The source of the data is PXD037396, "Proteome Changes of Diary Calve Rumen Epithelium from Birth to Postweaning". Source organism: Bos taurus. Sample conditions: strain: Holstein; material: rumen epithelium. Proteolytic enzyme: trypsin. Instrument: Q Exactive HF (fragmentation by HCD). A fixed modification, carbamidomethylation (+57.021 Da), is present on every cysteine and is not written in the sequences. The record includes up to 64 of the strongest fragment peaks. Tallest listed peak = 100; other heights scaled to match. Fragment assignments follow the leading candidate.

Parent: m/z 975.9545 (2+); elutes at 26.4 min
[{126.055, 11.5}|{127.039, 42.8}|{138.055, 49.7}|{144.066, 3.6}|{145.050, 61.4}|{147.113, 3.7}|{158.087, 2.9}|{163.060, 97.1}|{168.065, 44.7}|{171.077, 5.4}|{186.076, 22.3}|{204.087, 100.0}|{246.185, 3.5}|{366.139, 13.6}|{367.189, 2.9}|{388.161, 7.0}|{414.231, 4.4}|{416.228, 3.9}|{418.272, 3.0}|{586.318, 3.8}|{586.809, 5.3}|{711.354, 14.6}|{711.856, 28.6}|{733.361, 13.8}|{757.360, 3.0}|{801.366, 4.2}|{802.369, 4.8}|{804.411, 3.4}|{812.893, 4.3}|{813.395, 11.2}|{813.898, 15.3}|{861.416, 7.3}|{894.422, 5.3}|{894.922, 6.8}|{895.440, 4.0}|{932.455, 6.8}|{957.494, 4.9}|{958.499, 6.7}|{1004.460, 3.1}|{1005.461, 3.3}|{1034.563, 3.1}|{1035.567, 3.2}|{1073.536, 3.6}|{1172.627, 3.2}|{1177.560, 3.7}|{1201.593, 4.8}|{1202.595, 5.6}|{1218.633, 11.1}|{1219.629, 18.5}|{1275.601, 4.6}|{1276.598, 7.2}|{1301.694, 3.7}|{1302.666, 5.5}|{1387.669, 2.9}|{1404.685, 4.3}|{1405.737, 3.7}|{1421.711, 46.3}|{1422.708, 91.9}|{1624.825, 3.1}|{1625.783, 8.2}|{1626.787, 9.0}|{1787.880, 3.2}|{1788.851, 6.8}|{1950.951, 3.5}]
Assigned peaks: 138.055 HexNAc fragment oxonium; 144.066 HexNAc fragment oxonium; 147.113 y1; 168.065 HexNAc-2H2O oxonium; 186.076 HexNAc-H2O oxonium; 204.087 HexNAc oxonium; 366.139 HexHexNAc oxonium; 388.161 b3; 711.354 Y1^2; 711.856 Y1^2 isotope; 801.366 b6; 802.369 b6 isotope; 812.893 Y2^2; 813.395 Y2^2 isotope; 813.898 Y2^2 2nd isotope; 1218.633 Y0; 1219.629 Y0 isotope; 1421.711 Y1; 1422.708 Y1 isotope
Putative peptide: SYHWN[+730.2644]ITAVK selected as M+2
Assignment confidence: fairly confident, 90%
Competing matches: none found
Formula: C85H129N17O35; Matched intensity: 55%; Bonds covered: 3 of 9; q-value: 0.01; Protein match: Alpha-2-macroglobulin like 1 (A2ML1, F1MB32); Residues: 857-866; Species: Bos taurus; Observed mass: 1949.894 Da (M+2 peak)